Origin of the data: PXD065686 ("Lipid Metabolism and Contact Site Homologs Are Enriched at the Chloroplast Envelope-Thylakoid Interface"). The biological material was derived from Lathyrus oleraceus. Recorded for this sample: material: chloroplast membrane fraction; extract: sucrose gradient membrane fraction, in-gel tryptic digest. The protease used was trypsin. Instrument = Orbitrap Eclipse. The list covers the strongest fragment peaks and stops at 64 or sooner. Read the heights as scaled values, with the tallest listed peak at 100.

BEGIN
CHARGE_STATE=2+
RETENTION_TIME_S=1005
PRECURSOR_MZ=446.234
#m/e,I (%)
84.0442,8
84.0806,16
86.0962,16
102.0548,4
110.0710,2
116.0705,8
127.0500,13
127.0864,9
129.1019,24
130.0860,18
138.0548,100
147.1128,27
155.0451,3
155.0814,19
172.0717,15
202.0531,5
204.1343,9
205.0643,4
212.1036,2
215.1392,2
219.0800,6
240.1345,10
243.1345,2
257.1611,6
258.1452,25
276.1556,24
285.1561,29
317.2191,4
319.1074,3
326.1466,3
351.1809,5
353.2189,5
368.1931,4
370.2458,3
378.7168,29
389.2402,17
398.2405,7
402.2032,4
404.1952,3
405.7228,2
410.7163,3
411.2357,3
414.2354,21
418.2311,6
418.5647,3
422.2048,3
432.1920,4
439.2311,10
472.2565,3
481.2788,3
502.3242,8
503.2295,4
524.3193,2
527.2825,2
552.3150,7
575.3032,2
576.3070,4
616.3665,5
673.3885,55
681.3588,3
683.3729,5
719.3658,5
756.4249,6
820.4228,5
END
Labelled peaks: y6 = 673.39, GNL internal = 285.16, y7-CH4SO++ = 378.72, y1 = 147.11, y2-H2O = 258.15, y1-H2O = 129.10, y2 = 276.16, prec-CH4SO++ = 414.24, b2-CH4SO = 155.08, y1-NH3 = 130.09, y3 = 389.24, K-NH3 immonium = 84.08, L/I immonium = 86.10, b5-CH4SO = 439.23, E-H2O immonium = 84.04, y4 = 502.32, GNLI internal = 398.24, b6-CH4SO = 552.32, b2 = 219.08, y7-CH4SO = 756.42, y7 = 820.42, y5 = 616.37, y7-NH3++ = 402.20, E immonium = 102.05, M[Oxidation]GNL internal = 432.19, b5 = 503.23, y7++ = 410.72, M[Oxidation]GN internal = 319.11, b7-CH4SO = 681.36, b4-CH4SO = 326.15, b3-CH4SO = 212.10
Assignment: AM[Oxidation]GNLIEK
Conf.: very high
Chemical formula: C37H66N10O13S; Calculated mass: 890.4532 Da; Intensity explained: 62%; Cleavages seen: 7 of 7; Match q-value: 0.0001; Observed mass: 890.453 Da